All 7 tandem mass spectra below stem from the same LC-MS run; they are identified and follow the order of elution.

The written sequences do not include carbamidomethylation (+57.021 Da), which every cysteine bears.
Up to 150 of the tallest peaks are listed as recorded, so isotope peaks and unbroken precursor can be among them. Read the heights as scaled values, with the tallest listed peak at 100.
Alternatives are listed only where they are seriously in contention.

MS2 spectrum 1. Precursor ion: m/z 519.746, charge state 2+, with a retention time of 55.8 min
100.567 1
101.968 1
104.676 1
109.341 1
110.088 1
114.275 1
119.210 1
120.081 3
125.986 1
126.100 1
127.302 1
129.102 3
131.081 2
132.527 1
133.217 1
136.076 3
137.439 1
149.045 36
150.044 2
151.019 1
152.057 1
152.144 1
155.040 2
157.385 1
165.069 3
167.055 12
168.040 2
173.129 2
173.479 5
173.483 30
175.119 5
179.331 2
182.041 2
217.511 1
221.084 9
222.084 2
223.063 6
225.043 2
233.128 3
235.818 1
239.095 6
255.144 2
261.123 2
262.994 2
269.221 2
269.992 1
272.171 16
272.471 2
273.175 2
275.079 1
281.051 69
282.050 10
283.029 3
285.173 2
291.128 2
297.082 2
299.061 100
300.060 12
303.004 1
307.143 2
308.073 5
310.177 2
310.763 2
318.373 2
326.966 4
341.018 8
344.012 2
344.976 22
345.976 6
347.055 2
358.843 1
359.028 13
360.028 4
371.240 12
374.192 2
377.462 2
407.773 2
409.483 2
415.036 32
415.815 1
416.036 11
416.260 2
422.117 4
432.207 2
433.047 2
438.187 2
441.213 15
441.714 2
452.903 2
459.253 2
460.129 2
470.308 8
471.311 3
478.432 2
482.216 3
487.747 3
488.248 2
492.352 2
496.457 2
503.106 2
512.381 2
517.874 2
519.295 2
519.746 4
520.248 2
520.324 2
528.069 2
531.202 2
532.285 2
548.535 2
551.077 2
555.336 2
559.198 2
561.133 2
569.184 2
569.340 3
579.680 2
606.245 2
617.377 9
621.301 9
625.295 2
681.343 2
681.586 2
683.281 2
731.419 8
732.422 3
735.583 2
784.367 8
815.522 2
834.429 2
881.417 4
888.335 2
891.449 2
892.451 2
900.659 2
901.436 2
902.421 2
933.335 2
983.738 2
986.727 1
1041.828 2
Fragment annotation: 120.08 (immonium F), 175.12 (y1), 255.14 (y2-NH3), 272.17 (y2), 273.18 (y2 isotope), 308.07 (b2), 371.24 (y3), 422.12 (b3), 470.31 (y4), 471.31 (y4 isotope), 487.75 (prec-CH4SO++), 488.25 (prec-CH4SO++ isotope), 519.75 (prec++), 520.25 (prec++ isotope), 569.18 (b4), 617.38 (y5), 731.42 (y6), 732.42 (y6 isotope), 891.45 (y7), 892.45 (y7 isotope)
Likeliest peptide: M[Oxidation]CNFVVPR
Estimated probability: 0.90
Alternative assignments: none in contention
Monoisotopic mass: 1037.4787 Da; Matched intensity: 14%; Protein match: V-type proton ATPase subunit C (CHLRE_06g250250v5, A8HYU2); Location: 199-206; Measured neutral mass: 1037.477 Da; Order not fixed by the main ion series: none

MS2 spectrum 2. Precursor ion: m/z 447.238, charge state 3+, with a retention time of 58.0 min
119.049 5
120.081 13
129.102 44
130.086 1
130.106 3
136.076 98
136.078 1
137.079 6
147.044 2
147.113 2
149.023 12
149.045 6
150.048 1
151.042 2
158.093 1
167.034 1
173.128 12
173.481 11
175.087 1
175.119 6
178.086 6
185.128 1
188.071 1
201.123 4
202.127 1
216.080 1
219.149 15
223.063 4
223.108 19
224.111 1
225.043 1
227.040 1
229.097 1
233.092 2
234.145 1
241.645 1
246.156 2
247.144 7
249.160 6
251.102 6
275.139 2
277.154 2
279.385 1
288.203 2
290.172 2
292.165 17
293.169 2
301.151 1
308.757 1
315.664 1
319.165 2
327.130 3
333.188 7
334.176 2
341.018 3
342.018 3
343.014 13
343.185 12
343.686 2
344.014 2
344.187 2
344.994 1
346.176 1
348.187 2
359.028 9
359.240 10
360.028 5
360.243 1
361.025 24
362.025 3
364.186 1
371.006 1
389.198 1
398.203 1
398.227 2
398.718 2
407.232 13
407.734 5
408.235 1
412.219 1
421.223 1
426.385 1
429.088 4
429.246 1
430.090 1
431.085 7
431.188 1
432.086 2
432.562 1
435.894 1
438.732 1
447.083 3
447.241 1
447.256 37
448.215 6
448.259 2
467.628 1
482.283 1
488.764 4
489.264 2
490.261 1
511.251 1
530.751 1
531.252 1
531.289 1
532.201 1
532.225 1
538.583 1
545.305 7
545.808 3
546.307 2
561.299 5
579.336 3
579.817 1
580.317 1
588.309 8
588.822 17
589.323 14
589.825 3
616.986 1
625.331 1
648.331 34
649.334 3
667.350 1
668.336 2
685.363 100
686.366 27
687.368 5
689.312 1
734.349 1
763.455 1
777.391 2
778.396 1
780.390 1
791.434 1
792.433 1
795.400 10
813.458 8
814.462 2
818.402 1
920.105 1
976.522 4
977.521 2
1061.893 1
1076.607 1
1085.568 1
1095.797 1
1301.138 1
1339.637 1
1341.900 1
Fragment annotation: 136.08 (immonium Y), 137.08 (immonium Y isotope), 158.09 (y1-NH3), 173.13 (int(SL-CO)), 175.12 (y1), 185.13 (int(LA)), 201.12 (int(SL)), 202.13 (int(SL) isotope), 223.11 (a2), 224.11 (a2 isotope), 233.09 (b2-H2O), 246.16 (y2), 249.16 (int(LY-CO)), 251.10 (b2), 277.15 (int(LY)), 292.17 (int(YK)), 293.17 (int(YK) isotope), 327.13 (int(PGGD)), 334.18 (y7-H2O++), 343.19 (y7++), 343.69 (y7++ isotope), 344.19 (y7++ 2nd isotope), 346.18 (b3-H2O), 359.24 (y3), 360.24 (y3 isotope), 364.19 (b3), 398.23 (y8-H2O++), 398.72 (y8-NH3++), 407.23 (y8++), 407.73 (y8++ isotope), 408.24 (y8++ 2nd isotope), 447.24 (prec+++), 488.76 (y9++), 489.26 (y9++ isotope), 511.25 (int(PGGDLA)), 531.29 (y5), 545.31 (y10++), 545.81 (y10++ isotope), 546.31 (y10++ 2nd isotope), 579.82 (y11-H2O++), 580.32 (y11-H2O++ isotope), 588.31 (y6), 588.82 (y11++), 589.32 (y11++ isotope), 589.83 (y11++ 2nd isotope), 667.35 (y7-H2O), 668.34 (y7-NH3), 685.36 (y7), 686.37 (y7 isotope), 687.37 (y7 2nd isotope), 813.46 (y8), 814.46 (y8 isotope), 976.52 (y9), 977.52 (y9 isotope)
Likeliest peptide: YSLYKPGGDLAR
Estimated probability: 0.99
Alternative assignments: none in contention
Monoisotopic mass: 1338.6932 Da; Matched intensity: 54%; Protein match: Calcineurin-like phosphoesterase domain-containing protein (CHLRE_03g185200v5, A8IRJ2); Location: 227-238; Measured neutral mass: 1338.692 Da; Order not fixed by the main ion series: G8-D9
Likely co-fragmented peptide: VFSLDTGR/2 at m/z 447.74, with 247.14 (b2), 333.19 (y3), 448.22 (y4), 561.30 (y5), 648.33 (y6), 795.40 (y7)

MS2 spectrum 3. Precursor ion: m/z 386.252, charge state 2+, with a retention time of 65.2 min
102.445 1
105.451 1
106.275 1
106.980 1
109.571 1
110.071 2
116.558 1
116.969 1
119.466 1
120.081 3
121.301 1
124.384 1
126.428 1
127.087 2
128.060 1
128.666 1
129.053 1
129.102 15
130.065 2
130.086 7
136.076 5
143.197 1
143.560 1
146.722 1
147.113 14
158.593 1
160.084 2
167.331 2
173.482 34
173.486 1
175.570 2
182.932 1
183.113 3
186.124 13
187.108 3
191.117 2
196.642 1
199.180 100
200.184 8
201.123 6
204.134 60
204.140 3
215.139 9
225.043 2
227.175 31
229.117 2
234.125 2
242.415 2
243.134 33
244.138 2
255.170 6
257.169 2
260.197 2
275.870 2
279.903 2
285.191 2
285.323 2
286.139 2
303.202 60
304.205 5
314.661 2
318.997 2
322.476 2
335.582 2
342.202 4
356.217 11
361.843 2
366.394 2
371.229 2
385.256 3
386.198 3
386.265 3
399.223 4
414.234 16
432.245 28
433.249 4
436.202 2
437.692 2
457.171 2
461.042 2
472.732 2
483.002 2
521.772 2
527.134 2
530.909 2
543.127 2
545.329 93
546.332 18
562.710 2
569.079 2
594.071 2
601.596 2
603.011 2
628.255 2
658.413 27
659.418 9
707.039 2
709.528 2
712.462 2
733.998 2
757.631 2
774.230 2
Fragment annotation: 129.10 (y1-H2O), 130.09 (y1-NH3), 147.11 (y1), 186.12 (y2-H2O), 187.11 (y2-NH3), 199.18 (a2), 200.18 (a2 isotope), 201.12 (int(EV-CO)), 204.13 (y2), 215.14 (int(IE-CO)), 227.18 (b2), 229.12 (int(EV)), 243.13 (int(IE)), 244.14 (int(IE) isotope), 285.19 (y3-H2O), 286.14 (int(EVG)), 303.20 (y3), 304.21 (y3 isotope), 342.20 (int(IEV)), 356.22 (int(LIE)), 399.22 (int(IEVG)), 414.23 (y4-H2O), 432.25 (y4), 433.25 (y4 isotope), 545.33 (y5), 546.33 (y5 isotope), 658.41 (y6), 659.42 (y6 isotope)
Likeliest peptide: LLIEVGK
Estimated probability: 0.99
Alternative assignments: none in contention
Monoisotopic mass: 770.4902 Da; Matched intensity: 77%; Protein match: Uncharacterized protein (CHLRE_05g248100v5, A0A2K3DS08); Location: 338-344; Measured neutral mass: 770.489 Da; Order not fixed by the main ion series: none

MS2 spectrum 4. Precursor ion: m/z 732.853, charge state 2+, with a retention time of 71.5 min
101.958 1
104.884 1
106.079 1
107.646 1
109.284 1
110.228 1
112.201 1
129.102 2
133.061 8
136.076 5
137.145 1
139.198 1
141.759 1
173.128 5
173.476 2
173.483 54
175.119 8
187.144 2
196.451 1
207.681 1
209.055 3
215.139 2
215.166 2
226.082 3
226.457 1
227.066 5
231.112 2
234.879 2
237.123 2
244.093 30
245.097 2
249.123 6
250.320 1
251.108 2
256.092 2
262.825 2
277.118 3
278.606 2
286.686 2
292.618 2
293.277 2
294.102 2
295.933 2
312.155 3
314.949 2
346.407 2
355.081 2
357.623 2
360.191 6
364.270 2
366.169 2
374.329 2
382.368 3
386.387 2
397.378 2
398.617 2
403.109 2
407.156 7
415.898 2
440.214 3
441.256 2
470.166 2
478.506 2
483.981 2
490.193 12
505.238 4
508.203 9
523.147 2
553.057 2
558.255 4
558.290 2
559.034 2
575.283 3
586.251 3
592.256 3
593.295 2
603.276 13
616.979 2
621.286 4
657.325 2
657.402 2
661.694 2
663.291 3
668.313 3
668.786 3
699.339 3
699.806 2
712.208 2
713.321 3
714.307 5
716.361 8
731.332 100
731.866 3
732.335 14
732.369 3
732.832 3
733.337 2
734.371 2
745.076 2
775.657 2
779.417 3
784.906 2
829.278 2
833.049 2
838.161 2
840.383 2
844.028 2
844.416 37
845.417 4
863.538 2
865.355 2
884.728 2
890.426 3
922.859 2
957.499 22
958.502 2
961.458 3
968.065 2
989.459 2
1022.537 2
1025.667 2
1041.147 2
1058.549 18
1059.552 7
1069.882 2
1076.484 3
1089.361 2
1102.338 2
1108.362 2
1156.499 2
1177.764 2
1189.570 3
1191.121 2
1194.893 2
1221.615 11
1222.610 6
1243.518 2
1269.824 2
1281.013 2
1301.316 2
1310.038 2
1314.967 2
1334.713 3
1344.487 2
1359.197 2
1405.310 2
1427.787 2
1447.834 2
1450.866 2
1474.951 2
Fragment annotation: 136.08 (immonium Y), 175.12 (y1), 187.14 (int(TL-CO)), 215.14 (int(TL)), 226.08 (b2-H2O), 227.07 (b2-NH3), 244.09 (b2), 245.10 (b2 isotope), 366.17 (y6++), 407.16 (b3), 490.19 (b4-H2O), 505.24 (y4), 508.20 (b4), 593.30 (a5), 603.28 (b5-H2O), 621.29 (b5), 713.32 (y6-H2O), 714.31 (y6-NH3), 716.36 (b6-H2O), 844.42 (y7), 845.42 (y7 isotope), 957.50 (y8), 958.50 (y8 isotope), 1058.55 (y9), 1059.55 (y9 isotope), 1221.62 (y10), 1222.61 (y10 isotope)
Likeliest peptide: DQYTLLPETNDR
Estimated probability: 0.99
Alternative assignments: none in contention
Monoisotopic mass: 1463.6892 Da; Matched intensity: 35%; Measured neutral mass: 1463.691 Da; Order not fixed by the main ion series: D1-Q2, P7-E8, T9-D11

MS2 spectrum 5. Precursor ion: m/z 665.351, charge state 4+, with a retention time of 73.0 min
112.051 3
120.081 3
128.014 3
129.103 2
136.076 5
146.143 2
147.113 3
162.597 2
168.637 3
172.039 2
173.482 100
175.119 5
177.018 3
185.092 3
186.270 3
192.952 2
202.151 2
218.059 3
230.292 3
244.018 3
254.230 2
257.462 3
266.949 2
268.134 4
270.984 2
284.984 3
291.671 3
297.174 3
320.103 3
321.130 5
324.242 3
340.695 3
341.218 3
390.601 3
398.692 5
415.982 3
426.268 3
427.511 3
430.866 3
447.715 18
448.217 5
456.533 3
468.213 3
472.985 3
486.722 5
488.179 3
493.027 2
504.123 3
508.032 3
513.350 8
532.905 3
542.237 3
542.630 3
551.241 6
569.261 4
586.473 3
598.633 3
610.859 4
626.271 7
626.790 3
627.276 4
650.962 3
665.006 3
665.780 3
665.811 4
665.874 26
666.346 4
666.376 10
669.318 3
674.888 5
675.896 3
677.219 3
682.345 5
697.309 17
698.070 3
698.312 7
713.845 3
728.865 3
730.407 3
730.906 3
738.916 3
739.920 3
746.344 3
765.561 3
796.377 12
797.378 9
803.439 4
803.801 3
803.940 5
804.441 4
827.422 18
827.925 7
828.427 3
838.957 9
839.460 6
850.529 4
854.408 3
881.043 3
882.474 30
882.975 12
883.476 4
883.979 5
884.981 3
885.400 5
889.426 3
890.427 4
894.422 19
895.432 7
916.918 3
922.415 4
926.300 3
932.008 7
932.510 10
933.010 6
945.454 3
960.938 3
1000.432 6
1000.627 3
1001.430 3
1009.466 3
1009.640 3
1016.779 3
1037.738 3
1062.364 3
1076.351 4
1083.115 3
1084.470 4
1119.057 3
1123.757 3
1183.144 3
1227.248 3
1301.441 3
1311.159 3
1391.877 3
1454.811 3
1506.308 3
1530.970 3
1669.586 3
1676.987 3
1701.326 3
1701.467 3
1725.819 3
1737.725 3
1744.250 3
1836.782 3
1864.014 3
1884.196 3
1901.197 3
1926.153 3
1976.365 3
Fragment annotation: 175.12 (y1), 398.69 (b8++), 513.35 (y4), 551.24 (b5-H2O), 610.86 (y11++), 626.27 (b6), 627.28 (b6 isotope), 669.32 (a7), 674.89 (y12++), 697.31 (b7), 698.31 (b7 isotope), 730.41 (y13-NH3++), 730.91 (y13-NH3++ isotope), 738.92 (y13++), 796.38 (b8), 797.38 (b8 isotope), 803.44 (y14++), 803.94 (y14++ isotope), 804.44 (y14++ 2nd isotope), 838.96 (y15++), 839.46 (y15++ isotope), 850.53 (y7), 882.47 (y16++), 882.98 (y16++ isotope), 883.48 (y16++ 2nd isotope), 883.98 (y16++ 3rd isotope), 932.01 (y17++), 932.51 (y17++ isotope), 933.01 (y17++ 2nd isotope)
Likeliest peptide: HLASCGAVVSAEQQAALDHSIPIKR
Estimated probability: 0.99
Alternative assignments: none in contention
Monoisotopic mass: 2657.3708 Da; Matched intensity: 28%; Protein match: Radial spoke head protein 9 homolog (RSP9, Q27YU5); Location: 14-38; Measured neutral mass: 2657.375 Da; Order not fixed by the main ion series: H1-G6, A15-D18, H19-I21, P22-K24

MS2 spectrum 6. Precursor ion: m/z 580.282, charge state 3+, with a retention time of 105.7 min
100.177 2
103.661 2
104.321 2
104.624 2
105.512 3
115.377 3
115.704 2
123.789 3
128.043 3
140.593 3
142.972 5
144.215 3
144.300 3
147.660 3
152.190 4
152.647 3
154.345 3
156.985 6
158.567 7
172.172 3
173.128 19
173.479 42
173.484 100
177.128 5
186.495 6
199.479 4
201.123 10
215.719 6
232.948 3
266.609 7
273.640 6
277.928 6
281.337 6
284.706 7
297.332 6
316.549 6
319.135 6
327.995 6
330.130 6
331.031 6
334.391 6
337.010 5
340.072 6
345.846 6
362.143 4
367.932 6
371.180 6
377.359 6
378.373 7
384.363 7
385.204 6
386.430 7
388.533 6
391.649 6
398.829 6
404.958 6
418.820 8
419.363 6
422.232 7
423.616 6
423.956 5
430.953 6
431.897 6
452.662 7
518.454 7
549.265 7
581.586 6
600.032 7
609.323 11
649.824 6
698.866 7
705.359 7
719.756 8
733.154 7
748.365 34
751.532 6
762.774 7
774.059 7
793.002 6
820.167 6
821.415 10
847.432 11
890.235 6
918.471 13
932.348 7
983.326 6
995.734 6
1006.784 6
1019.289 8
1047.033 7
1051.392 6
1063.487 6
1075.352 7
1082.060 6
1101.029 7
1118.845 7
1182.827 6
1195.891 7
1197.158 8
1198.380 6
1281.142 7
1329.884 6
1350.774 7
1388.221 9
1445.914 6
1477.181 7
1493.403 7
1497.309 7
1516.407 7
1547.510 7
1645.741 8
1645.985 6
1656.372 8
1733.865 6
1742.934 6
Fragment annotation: 173.13 (a2), 201.12 (b2), 748.37 (y6), 847.43 (y7), 918.47 (y8)
Likeliest peptide: TVEEAYQAVDDMLVR
Estimated probability: 0.90
Alternative assignments: none in contention
Monoisotopic mass: 1737.8244 Da; Matched intensity: 10%; Protein match: phosphoribosylamine--glycine ligase (CHLRE_18g749497v5, A0A2K3CNK2); Location: 192-206; Measured neutral mass: 1737.824 Da; Order not fixed by the main ion series: T1-V2, E3-Q7, D10-R15

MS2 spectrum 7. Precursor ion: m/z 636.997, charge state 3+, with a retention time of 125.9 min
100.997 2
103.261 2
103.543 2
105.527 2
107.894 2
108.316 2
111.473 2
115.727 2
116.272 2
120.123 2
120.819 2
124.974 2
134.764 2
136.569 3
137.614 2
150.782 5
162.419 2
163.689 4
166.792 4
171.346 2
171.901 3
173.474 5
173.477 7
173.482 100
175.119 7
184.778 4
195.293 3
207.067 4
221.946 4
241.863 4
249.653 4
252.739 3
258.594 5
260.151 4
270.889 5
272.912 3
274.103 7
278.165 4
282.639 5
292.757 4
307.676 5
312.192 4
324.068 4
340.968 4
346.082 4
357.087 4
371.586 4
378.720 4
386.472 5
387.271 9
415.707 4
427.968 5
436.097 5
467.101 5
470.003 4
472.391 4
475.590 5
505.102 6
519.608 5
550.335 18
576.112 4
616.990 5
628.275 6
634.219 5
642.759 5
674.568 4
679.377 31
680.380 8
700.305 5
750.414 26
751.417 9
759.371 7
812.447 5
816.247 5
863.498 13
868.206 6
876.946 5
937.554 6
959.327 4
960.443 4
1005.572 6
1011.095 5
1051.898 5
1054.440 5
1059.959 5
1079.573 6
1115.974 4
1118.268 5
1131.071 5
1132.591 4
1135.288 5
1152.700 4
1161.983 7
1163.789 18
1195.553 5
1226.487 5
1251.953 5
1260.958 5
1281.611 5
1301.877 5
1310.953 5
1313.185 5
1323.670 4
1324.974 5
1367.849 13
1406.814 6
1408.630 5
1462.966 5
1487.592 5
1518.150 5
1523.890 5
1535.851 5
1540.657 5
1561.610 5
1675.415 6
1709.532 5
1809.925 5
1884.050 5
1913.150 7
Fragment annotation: 175.12 (y1), 387.27 (y3), 550.34 (y4), 628.28 (b7-H2O), 679.38 (y5), 680.38 (y5 isotope), 750.41 (y6), 751.42 (y6 isotope), 759.37 (b8), 863.50 (y7), 1079.57 (y9), 1132.59 (y10-H2O)
Likeliest peptide: AGLSADMLATDLAEYLVR
Estimated probability: 0.90
Alternative assignments: none in contention
Monoisotopic mass: 1907.9663 Da; Matched intensity: 20%; Measured neutral mass: 1907.969 Da; Order not fixed by the main ion series: A1-L8, T10-D11, L16-V17

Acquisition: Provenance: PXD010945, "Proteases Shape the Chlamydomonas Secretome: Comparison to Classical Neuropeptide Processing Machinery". This sample is of Chlamydomonas reinhardtii origin. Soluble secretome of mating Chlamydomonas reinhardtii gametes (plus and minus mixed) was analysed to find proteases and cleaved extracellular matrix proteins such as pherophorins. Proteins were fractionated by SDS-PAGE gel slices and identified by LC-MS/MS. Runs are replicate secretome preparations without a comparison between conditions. Soluble mating secretome separated by SDS-PAGE, gel slices in-gel digested with trypsin; nanoUPLC C18 reversed-phase, 3-35% acetonitrile gradient, Orbitrap Fusion DDA; Mascot search. The protease here was trypsin. The mass spectrometer used was Orbitrap Fusion, with HCD as the fragmentation method.